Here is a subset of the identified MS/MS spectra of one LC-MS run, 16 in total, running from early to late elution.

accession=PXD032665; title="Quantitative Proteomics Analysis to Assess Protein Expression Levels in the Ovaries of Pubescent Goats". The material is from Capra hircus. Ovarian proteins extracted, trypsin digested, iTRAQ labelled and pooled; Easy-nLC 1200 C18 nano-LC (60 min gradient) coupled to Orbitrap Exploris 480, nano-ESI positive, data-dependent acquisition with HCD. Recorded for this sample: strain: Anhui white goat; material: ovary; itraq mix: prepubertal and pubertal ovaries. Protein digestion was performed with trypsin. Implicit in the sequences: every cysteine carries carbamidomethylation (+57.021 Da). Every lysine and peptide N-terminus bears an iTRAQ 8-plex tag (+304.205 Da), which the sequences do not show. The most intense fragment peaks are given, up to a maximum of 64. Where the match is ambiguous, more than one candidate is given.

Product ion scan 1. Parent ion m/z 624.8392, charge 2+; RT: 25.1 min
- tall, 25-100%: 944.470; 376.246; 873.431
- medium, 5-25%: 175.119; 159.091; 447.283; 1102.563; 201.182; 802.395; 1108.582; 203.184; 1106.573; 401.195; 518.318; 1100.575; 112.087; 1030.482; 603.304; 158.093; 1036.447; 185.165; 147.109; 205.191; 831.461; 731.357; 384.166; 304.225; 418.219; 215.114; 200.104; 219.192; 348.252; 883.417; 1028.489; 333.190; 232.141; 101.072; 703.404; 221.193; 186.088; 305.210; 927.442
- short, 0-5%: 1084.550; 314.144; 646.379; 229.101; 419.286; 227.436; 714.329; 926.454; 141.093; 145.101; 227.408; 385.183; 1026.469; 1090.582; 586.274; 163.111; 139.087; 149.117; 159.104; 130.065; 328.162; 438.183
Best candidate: AAAQGQWGR (99%)
Calculated mass: 1247.6678 Da; Precursor mass error: -3.1 ppm; Explained intensity: 44%; Precursor neutral mass: 1247.664 Da
Assigned peaks: 101.072 Q immonium; 112.087 R-NH3 immonium; 158.093 y1-NH3; 159.091 W immonium; 175.119 y1; 215.114 y2-NH3; 232.141 y2; 305.210 intact tag; 314.144 int QGQ; 328.162 int AAQG; 348.252 a1; 376.246 b1; 385.183 int AQGQ; 401.195 y3-NH3; 418.219 y3; 419.286 a2; 447.283 b2; 518.318 b3; 586.274 y5-NH3; 603.304 y5; 646.379 b4; 703.404 b5; 714.329 y6-NH3; 731.357 y6; 802.395 y7; 831.461 b6; 873.431 y8

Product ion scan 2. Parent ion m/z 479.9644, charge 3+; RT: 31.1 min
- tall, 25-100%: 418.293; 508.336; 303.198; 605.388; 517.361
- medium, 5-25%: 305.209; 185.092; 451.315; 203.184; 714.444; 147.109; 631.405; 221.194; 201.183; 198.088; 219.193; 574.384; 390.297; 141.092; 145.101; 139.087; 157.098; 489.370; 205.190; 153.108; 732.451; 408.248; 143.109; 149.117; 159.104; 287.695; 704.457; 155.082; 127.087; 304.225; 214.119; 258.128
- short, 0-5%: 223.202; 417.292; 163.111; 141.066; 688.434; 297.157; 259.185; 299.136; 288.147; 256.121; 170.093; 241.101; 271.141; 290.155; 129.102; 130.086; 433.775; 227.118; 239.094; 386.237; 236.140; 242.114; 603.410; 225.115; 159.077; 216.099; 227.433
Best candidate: LVGGTTPGK (99%)
Calculated mass: 1436.8812 Da; Precursor mass error: -6.9 ppm; Explained intensity: 60%; Precursor neutral mass: 1436.871 Da
Assigned peaks: 127.087 int PG-CO; 129.102 int VG-CO; 155.082 int PG; 157.098 int VG; 214.119 int VGG; 303.198 y3++; 305.209 intact tag; 390.297 a1; 418.293 b1; 451.315 y1; 489.370 a2; 508.336 y2; 517.361 b2; 574.384 b3; 603.410 a4; 605.388 y3; 631.405 b4; 704.457 a5; 714.444 b5-H2O; 732.451 b5

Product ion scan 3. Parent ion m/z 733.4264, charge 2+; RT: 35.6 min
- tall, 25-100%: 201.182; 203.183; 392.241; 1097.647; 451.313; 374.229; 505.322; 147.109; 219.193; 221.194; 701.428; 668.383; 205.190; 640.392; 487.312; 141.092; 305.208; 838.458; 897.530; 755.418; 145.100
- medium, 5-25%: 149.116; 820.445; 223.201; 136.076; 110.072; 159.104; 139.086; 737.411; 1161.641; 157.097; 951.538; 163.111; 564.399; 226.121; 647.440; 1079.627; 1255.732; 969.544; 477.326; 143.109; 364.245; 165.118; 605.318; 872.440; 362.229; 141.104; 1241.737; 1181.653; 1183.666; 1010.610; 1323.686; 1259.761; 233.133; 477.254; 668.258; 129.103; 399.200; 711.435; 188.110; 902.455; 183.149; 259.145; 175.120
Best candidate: SLYSM(+15.99)IK (99%)
Calculated mass: 1464.8472 Da; Precursor mass error: -6.1 ppm; Explained intensity: 38%; Precursor neutral mass: 1464.838 Da
Assigned peaks: 136.076 Y immonium; 305.208 intact tag; 364.245 a1; 392.241 b1; 451.313 y1; 477.326 a2; 487.312 b2-H2O; 505.322 b2; 564.399 y2; 640.392 a3; 668.383 b3; 701.428 p-CH4SO++; 711.435 y3; 737.411 b4-H2O; 755.418 b4; 838.458 b5-CH4SO; 897.530 y5-CH4SO; 902.455 b5; 951.538 b6-CH4SO; 1010.610 y6-CH4SO

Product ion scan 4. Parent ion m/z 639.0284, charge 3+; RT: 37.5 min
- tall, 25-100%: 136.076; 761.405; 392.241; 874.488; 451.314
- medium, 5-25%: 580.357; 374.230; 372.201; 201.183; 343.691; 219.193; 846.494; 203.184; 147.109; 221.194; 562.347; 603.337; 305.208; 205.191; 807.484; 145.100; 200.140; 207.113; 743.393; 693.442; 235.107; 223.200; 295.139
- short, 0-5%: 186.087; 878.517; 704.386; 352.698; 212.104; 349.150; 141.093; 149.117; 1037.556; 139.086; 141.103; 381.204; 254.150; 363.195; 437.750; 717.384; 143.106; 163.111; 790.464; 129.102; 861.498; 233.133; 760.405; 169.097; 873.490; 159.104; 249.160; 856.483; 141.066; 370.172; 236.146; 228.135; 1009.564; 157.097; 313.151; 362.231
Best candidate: SPNTGLYANLEK (99%)
Calculated mass: 1914.0672 Da; Precursor mass error: -2.0 ppm; Explained intensity: 66%; Precursor neutral mass: 1914.063 Da
Assigned peaks: 136.076 Y immonium; 186.087 int AN; 200.140 int NL-CO; 207.113 int YA-CO; 212.104 int PN; 228.135 int NL; 235.107 int YA; 295.139 int PNT-H2O; 305.208 intact tag; 313.151 int PNT; 349.150 int YAN; 370.172 int PNTG; 392.241 b1; 451.314 y1; 562.347 y2-H2O; 580.357 y2; 603.337 b3; 693.442 y3; 704.386 b4; 743.393 b5-H2O; 761.405 b5; 790.464 y4-NH3; 807.484 y4; 846.494 a6; 856.483 b6-H2O; 861.498 y5-NH3; 874.488 b6; 878.517 y5; 1037.556 b7

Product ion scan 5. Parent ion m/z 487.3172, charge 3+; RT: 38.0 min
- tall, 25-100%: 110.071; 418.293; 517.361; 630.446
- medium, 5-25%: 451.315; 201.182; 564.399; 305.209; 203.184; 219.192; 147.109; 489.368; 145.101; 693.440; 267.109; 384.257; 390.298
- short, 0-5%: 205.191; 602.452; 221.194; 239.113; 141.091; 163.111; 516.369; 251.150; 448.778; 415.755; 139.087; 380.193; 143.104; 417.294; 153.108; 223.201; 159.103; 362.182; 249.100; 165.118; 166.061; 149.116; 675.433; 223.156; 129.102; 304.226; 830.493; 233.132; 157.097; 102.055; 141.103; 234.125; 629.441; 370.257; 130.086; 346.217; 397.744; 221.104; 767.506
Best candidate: LVLHELK (99%)
Calculated mass: 1458.9384 Da; Precursor mass error: -5.9 ppm; Explained intensity: 75%; Precursor neutral mass: 1458.930 Da
Assigned peaks: 102.055 E immonium; 110.071 H immonium; 223.156 int LH-CO; 239.113 int HE-CO; 251.150 int LH; 267.109 int HE; 305.209 intact tag; 362.182 int LHE-H2O; 380.193 int LHE; 384.257 b4++; 390.298 a1; 415.755 y4++; 418.293 b1; 448.778 b5++; 451.315 y1; 489.368 a2; 517.361 b2; 564.399 y2; 602.452 a3; 630.446 b3; 675.433 y3-H2O; 693.440 y3; 767.506 b4; 830.493 y4

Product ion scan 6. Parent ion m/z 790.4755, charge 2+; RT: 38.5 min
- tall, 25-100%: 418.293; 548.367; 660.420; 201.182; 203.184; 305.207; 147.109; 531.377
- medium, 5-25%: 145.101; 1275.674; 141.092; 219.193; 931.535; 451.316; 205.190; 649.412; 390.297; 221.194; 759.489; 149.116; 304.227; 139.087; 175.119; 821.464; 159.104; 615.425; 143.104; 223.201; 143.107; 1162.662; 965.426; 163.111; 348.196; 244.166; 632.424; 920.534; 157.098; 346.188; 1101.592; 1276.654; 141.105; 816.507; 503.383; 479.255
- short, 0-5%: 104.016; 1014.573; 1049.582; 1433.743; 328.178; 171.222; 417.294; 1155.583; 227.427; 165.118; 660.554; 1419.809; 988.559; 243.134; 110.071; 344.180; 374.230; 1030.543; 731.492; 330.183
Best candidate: IIEVGDTPK (99%)
Calculated mass: 1578.9442 Da; Precursor mass error: -4.9 ppm; Explained intensity: 44%; Precursor neutral mass: 1578.936 Da
Assigned peaks: 157.098 int VG; 243.134 int IE; 390.297 a1; 418.293 b1; 451.316 y1; 503.383 a2; 531.377 b2; 548.367 y2; 632.424 a3; 649.412 y3; 660.420 b3; 731.492 a4; 759.489 b4; 816.507 b5; 821.464 y5; 920.534 y6; 931.535 b6; 1014.573 b7-H2O; 1049.582 y7; 1162.662 y8

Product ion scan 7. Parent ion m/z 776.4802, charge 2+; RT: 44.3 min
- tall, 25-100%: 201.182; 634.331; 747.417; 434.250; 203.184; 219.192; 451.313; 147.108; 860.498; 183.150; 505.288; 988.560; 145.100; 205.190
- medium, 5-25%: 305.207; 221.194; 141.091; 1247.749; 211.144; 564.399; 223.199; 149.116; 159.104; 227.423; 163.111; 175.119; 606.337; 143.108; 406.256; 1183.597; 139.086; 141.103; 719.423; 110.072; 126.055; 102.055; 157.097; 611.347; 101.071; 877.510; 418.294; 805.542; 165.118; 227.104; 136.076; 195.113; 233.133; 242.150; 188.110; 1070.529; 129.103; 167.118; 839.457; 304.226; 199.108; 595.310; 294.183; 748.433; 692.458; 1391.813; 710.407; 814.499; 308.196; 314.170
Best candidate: EAELLQLK (99%)
Calculated mass: 1550.9493 Da; Precursor mass error: -2.2 ppm; Explained intensity: 36%; Precursor neutral mass: 1550.946 Da
Assigned peaks: 101.071 Q immonium; 102.055 E immonium; 314.170 int AEL; 406.256 a1; 434.250 b1; 451.313 y1; 505.288 b2; 564.399 y2; 606.337 a3; 634.331 b3; 692.458 y3; 719.423 a4; 747.417 b4; 805.542 y4; 860.498 b5; 988.560 b6

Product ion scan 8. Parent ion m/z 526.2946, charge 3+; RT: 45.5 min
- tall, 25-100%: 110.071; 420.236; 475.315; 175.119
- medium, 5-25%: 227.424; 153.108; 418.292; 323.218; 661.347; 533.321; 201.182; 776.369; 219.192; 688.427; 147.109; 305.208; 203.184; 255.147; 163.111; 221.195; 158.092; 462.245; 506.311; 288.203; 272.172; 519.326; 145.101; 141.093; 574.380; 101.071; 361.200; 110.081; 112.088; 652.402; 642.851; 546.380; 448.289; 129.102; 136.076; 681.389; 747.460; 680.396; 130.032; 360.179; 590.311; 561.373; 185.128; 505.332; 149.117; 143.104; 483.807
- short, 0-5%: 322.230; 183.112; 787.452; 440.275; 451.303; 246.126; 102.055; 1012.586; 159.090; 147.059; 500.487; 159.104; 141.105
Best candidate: LGVNLDAQTWR (99%)
Calculated mass: 1575.8676 Da; Precursor mass error: -3.6 ppm; Explained intensity: 27%; Precursor neutral mass: 1575.862 Da
Assigned peaks: 101.071 Q immonium; 112.088 R-NH3 immonium; 158.092 y1-NH3; 159.090 W immonium; 175.119 y1; 361.200 y2; 418.292 b1; 462.245 y3; 475.315 b2; 574.380 b3; 590.311 y4; 661.347 y5; 688.427 b4; 776.369 y6

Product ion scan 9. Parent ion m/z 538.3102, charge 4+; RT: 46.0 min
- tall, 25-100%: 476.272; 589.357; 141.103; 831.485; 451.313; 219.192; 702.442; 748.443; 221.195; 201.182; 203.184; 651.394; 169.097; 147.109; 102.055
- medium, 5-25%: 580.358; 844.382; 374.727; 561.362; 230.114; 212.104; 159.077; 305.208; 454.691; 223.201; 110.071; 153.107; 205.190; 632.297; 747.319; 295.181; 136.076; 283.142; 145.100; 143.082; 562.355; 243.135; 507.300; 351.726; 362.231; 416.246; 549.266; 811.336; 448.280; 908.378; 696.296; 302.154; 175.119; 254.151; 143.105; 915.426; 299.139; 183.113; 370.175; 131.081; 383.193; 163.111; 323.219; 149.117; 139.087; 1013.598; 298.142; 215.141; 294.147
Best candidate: GNLLELSAAASAPAEK (99%)
Calculated mass: 2149.2204 Da; Precursor mass error: -4.0 ppm; Explained intensity: 44%; Precursor neutral mass: 2149.212 Da
Assigned peaks: 102.055 E immonium; 212.104 int SAA-H2O; 230.114 int SAA; 362.231 b1; 374.727 y4++; 448.280 a2; 451.313 y1; 476.272 b2; 561.362 a3; 580.358 y2; 589.357 b3; 651.394 y3; 702.442 b4; 748.443 y4; 831.485 b5; 1013.598 b7-H2O

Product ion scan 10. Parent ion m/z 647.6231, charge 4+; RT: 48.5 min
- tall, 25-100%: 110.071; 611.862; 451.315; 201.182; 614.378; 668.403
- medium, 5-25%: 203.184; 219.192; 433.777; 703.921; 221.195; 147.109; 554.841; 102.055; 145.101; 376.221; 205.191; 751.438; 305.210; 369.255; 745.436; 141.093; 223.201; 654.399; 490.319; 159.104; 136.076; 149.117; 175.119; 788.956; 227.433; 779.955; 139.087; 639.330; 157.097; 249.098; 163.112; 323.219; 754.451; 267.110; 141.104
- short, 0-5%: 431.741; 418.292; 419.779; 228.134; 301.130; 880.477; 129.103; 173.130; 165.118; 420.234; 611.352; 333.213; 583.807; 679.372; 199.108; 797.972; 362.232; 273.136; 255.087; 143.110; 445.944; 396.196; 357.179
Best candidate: KELENLATSLEHYK (99%)
Calculated mass: 2586.4785 Da; Precursor mass error: -5.9 ppm; Explained intensity: 56%; Precursor neutral mass: 2586.463 Da
Assigned peaks: 102.055 E immonium; 110.071 H immonium; 136.076 Y immonium; 228.134 int NL; 305.210 intact tag; 369.255 b1++; 376.221 y3++; 431.741 y4-H2O++; 433.777 b2++; 451.315 y1; 490.319 b3++; 554.841 b4++; 611.862 b5++; 614.378 y2; 668.403 b6++; 703.921 b7++; 745.436 b8-H2O++; 751.438 y3; 754.451 b8++; 788.956 b9-H2O++; 880.477 y4

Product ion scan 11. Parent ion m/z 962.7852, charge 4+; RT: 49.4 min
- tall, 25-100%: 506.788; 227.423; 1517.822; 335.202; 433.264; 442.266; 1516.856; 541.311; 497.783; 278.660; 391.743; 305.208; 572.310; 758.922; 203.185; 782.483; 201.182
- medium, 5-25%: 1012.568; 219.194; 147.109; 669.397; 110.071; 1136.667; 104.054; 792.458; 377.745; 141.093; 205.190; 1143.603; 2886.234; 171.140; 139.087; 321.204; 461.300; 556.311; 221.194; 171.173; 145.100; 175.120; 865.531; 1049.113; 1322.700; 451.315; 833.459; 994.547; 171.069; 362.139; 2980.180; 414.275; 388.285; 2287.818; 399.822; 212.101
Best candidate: HNLITEMVALNPDFKPPADYKPPATR (90%)
Calculated mass: 3847.1223 Da; Precursor mass error: -2.7 ppm; Explained intensity: 58%; Precursor neutral mass: 3847.112 Da
Assigned peaks: 104.054 M immonium; 110.071 H immonium; 175.120 y1; 212.101 int NP; 278.660 b2++; 335.202 b3++; 362.139 int TEM; 391.743 b4++; 414.275 a1; 433.264 b5-H2O++; 442.266 b1; 497.783 b6-H2O++; 506.788 b6++; 541.311 y5; 556.311 b2; 572.310 b7++; 669.397 b3; 758.922 y11++; 782.483 b4; 792.458 int PDFK; 994.547 b6-H2O; 1012.568 b6; 1136.667 y7; 1143.603 b7; 1516.856 y11

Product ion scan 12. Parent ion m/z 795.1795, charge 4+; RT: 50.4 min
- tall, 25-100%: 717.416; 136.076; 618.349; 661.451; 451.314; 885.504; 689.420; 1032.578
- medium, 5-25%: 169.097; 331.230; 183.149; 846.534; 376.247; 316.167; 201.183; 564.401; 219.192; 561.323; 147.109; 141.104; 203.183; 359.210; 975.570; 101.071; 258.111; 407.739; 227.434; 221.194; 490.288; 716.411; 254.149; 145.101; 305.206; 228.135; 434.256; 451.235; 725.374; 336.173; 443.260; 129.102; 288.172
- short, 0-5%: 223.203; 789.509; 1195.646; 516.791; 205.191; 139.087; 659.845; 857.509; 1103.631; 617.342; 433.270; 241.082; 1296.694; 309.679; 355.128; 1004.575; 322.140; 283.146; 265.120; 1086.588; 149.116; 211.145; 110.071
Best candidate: AGGAGVPAFYTSTGYGTLVQEGGAPIK (99%)
Calculated mass: 3176.6967 Da; Precursor mass error: -2.5 ppm; Explained intensity: 75%; Precursor neutral mass: 3176.689 Da
Assigned peaks: 101.071 Q immonium; 136.076 Y immonium; 169.097 int PA; 183.149 int PI-CO; 211.145 int PI; 228.135 int VQ; 254.149 int GVP; 316.167 int PAF; 322.140 int TGY; 331.230 y3++; 376.247 b1; 433.270 b2; 451.314 y1; 490.288 b3; 561.323 b4; 564.401 y2; 618.349 b5; 661.451 y3; 689.420 a6; 717.416 b6; 789.509 y5; 846.534 y6; 857.509 a8; 885.504 b8; 975.570 y7; 1004.575 a9; 1032.578 b9; 1103.631 y8; 1195.646 b10; 1296.694 b11

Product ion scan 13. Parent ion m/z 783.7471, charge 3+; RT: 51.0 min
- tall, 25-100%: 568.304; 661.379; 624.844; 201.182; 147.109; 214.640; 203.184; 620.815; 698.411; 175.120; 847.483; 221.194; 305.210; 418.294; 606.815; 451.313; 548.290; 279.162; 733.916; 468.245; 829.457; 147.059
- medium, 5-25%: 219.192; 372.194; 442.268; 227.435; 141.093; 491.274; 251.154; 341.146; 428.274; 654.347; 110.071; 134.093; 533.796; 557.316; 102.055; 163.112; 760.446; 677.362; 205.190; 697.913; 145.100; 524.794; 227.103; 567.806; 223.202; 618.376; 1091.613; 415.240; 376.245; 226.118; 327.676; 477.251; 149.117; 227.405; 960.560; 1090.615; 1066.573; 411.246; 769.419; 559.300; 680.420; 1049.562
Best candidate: ADGLVSLLTTSEDADEPRR (99%)
Calculated mass: 2348.2126 Da; Precursor mass error: +2.9 ppm; Explained intensity: 26%; Precursor neutral mass: 2348.219 Da
Assigned peaks: 102.055 E immonium; 175.120 y1; 214.640 y3++; 279.162 y4++; 372.194 y6++; 376.245 b1; 411.246 y3-NH3; 428.274 y3; 491.274 b2; 548.290 b3; 557.316 y4; 661.379 b4; 760.446 b5; 829.457 b6-H2O; 847.483 b6; 960.560 b7

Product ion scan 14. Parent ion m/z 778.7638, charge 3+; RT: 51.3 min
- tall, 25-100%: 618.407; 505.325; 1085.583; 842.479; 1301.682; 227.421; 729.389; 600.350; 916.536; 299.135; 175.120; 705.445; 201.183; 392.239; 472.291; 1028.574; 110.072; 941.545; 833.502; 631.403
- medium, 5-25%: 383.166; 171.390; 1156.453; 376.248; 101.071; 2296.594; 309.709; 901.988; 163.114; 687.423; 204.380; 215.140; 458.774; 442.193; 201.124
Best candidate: SLISQTVTDGSVLEQSPLR (99%)
Calculated mass: 2333.2745 Da; Precursor mass error: -2.1 ppm; Explained intensity: 66%; Precursor neutral mass: 2333.270 Da
Assigned peaks: 101.071 Q immonium; 175.120 y1; 201.124 int IS; 392.239 b1; 442.193 int EQSP; 472.291 y4; 505.325 b2; 600.350 y5; 618.407 b3; 687.423 b4-H2O; 705.445 b4; 729.389 y6; 833.502 b5; 842.479 y7; 916.536 b6-H2O; 941.545 y8; 1028.574 y9; 1085.583 y10; 1301.682 y12

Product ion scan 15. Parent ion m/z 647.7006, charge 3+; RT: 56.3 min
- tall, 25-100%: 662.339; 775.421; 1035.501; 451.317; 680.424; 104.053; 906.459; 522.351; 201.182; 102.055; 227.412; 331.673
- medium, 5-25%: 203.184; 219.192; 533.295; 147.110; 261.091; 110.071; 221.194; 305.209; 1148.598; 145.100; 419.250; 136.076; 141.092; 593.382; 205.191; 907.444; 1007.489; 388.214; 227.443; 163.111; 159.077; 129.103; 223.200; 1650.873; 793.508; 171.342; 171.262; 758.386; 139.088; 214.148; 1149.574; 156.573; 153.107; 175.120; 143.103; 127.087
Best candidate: NNEIMELLSAAK (99%)
Calculated mass: 1940.0862 Da; Precursor mass error: -3.2 ppm; Explained intensity: 62%; Precursor neutral mass: 1940.080 Da
Assigned peaks: 102.055 E immonium; 104.053 M immonium; 159.077 int SA; 261.091 int ME; 305.209 intact tag; 419.250 b1; 451.317 y1; 522.351 y2; 533.295 b2; 593.382 y3; 662.339 b3; 680.424 y4; 758.386 b4-NH3; 775.421 b4; 793.508 y5; 906.459 b5; 1035.501 b6; 1148.598 b7

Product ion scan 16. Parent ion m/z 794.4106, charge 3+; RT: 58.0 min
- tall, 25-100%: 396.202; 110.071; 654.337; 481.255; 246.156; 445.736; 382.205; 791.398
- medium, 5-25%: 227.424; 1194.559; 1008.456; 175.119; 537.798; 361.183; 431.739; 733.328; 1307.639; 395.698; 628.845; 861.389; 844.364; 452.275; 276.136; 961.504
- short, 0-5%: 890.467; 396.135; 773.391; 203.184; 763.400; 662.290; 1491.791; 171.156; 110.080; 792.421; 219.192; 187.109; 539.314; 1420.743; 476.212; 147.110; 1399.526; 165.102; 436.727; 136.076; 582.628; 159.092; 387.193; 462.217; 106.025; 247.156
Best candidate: FSDHVALLSVFQAWDDAR (99%)
Calculated mass: 2380.2118 Da; Precursor mass error: -0.8 ppm; Explained intensity: 81%; Precursor neutral mass: 2380.210 Da
Assigned peaks: 110.071 H immonium; 159.092 W immonium; 175.119 y1; 187.109 int SV; 246.156 y2; 276.136 int FQ; 361.183 y3; 387.193 b4-H2O++; 396.202 b4++; 436.727 b5-H2O++; 445.736 b5++; 476.212 y4; 481.255 b6++; 537.798 b7++; 539.314 b2; 628.845 b9-H2O++; 654.337 b3; 662.290 y5; 733.328 y6; 763.400 a4; 773.391 b4-H2O; 791.398 b4; 844.364 y7-NH3; 861.389 y7; 890.467 b5; 961.504 b6; 1008.456 y8; 1194.559 y10; 1307.639 y11